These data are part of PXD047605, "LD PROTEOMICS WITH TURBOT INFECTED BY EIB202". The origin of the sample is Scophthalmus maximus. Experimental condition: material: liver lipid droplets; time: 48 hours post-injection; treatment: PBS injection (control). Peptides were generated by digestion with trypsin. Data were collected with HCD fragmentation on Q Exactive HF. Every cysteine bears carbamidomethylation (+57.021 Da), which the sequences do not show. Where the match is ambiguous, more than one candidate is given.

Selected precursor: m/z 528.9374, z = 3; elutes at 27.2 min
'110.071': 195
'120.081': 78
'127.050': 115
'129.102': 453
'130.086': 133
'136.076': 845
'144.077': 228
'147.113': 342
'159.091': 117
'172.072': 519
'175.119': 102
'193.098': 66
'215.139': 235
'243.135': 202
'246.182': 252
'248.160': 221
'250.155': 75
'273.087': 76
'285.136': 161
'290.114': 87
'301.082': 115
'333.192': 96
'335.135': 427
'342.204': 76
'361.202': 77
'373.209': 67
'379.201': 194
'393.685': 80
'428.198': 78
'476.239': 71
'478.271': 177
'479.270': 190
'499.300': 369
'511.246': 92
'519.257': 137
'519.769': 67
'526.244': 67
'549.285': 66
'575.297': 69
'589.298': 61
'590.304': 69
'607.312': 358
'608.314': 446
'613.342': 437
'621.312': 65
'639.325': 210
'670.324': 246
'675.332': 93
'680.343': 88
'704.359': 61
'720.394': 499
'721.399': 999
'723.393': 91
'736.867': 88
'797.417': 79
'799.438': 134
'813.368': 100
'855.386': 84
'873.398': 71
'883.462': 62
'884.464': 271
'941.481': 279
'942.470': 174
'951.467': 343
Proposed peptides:
1) HFPGSLM(ox)SVNPGVAR [confident]
Mods: oxidation on M7
Elemental formula: C69H109N21O20S
Calculated monoisotopic mass: 1583.7878 Da
Share of listed intensity explained: 20%
Cleavages seen: 9 of 14
From protein: Phosphatidylserine decarboxylase proenzyme, mitochondrial (PISD, A0A8D3A9Q1)
Location: 173-187
Species: Scophthalmus maximus
Neutral mass: 1583.790 Da
Order not fixed by the main ion series: H1-F2, P3-S5, P11-V13
Interpreted peaks: 613.342: y_6, 499.300: y_5, 670.324: b_13++, 639.325: b_6, 110.071: imm. H, 285.136: b_2, 799.438: y_8, 175.119: y_1, 855.386: b_8-H2O, 393.685: b_7++, 428.198: b_8-H2O++, 120.081: imm. F, 250.155: y_5++, 873.398: b_8, 526.244: b_5, 621.312: b_6-H2O
Likely also present: NGYLEVMTK, 2+, precursor 527.76. Ions: 147.113: y_1, 172.072: b_2, 248.160: y_2, 335.135: b_3, 379.201: y_3, 478.271: y_4, 607.312: y_5, 720.394: y_6, 883.462: y_7